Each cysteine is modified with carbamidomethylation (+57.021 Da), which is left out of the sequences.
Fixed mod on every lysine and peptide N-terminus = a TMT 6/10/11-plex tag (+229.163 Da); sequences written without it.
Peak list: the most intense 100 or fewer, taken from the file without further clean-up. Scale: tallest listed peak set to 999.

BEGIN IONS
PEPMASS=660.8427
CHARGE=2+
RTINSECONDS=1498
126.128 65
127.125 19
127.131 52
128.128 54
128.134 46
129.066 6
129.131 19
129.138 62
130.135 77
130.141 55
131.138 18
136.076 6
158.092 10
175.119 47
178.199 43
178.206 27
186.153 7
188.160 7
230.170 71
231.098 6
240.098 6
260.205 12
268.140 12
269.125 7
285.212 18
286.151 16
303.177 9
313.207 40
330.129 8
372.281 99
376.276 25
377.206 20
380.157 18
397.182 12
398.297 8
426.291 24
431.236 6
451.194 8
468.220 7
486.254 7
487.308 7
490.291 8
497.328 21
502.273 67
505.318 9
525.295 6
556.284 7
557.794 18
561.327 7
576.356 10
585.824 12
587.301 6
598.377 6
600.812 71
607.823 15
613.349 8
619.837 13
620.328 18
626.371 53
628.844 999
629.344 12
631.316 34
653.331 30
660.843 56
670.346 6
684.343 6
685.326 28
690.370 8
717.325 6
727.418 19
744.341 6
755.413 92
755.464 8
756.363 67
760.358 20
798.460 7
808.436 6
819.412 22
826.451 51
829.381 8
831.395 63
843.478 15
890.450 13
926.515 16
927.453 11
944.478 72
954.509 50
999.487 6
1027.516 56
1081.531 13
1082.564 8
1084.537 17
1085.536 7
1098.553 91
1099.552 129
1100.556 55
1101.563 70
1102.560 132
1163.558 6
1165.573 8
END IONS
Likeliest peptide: M(+15.99)IAEEAQQR
How sure: 90%
Not ruled out: n/a
Formula: C51[13C]4H94N15[15N]O19S | Explained intensity: 62% | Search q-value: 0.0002 | Protein match: L-2-hydroxyglutarate dehydrogenase, mitochondrial (L2hgdh, Q91YP0) | Neutral mass: 1319.671 Da
Assigned peaks: 175.119 y1 +R, 303.177 y2 +Q, 431.236 y3 +Q, 502.273 y4 +A, 631.316 y5 +E, 760.358 y6 +E, 831.395 y7 +A, 944.478 y8 +I, 377.206 b1 +M(+15.99), 490.291 b2 +I, 561.327 b3 +A, 690.370 b4 +E, 819.412 b5 +E, 890.450 b6 +A, 158.092 y1-NH3, 286.151 y2-NH3, 927.453 y8-NH3, 426.291 b2-CH4SO, 497.328 b3-CH4SO, 626.371 b4-CH4SO, 755.413 b5-CH4SO, 826.451 b6-CH4SO, 954.509 b7-CH4SO, 1082.564 b8-CH4SO, 628.844 p-CH4SO^2, 660.843 p^2, 230.170 intact tag, 126.128 reporter ion, 127.125 reporter ion, 127.131 reporter ion, 128.128 reporter ion, 128.134 reporter ion, 129.131 reporter ion, 129.138 reporter ion, 130.135 reporter ion, 130.141 reporter ion, 131.138 reporter ion, 629.344 p-CH4SO^2 13C

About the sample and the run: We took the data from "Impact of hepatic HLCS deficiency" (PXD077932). This one is from Mus musculus. Conditions of this sample: run type: fraction series; material: liver; genotype: Hlcs floxed; time: 24 h fasted; tmt mix: eGFP-injected control and iCre-injected Hlcs liver knockout; fraction: 4. Proteins were proteolysed with trypsin. Instrument: Orbitrap Fusion Lumos; fragmentation: HCD.